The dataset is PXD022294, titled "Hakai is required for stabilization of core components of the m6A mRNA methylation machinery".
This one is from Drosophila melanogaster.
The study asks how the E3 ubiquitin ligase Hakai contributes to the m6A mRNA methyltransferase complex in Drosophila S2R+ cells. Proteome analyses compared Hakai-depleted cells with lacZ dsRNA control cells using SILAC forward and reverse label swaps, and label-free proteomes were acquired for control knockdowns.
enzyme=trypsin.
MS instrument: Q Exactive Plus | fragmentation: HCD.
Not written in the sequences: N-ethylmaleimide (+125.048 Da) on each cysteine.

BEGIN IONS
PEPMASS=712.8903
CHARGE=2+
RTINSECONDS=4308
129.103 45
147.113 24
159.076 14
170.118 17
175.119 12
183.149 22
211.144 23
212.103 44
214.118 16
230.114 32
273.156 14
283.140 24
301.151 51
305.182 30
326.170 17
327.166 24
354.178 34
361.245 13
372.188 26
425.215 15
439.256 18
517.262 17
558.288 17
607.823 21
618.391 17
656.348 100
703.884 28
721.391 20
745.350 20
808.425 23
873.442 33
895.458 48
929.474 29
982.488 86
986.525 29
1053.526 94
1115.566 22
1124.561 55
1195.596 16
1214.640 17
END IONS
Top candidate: LPVELKNNPDGTK [very high, 99%]
Mods: none; Mass error: -0.7 ppm; Share of listed intensity explained: 40%; From protein: Filamin-A (cher, Q9VEN1); Organism: Drosophila melanogaster; Measured neutral mass: 1423.766 Da
Marked peaks: {"147.11": "y1", "305.18": "y3", "517.26": "y5", "745.35": "y7", "873.44": "y8", "986.53": "y9", "1115.57": "y10", "558.29": "y10++", "1214.64": "y11", "607.82": "y11++", "656.35": "y12++", "211.14": "b2", "439.26": "b4", "129.10": "y1-H2O", "183.15": "a2", "703.88": "parent-H2O++", "326.17": "int. PVE"}
Likely also present: ASAAAASSSSAAMTLK/2 at m/z 712.86, with b2 159.08, b3 230.11, b4 301.15, y3 361.25, b5 372.19, y7 721.39, y8 808.43, y9 895.46, y10 982.49, y11 1053.53, y12 1124.56, y13 1195.60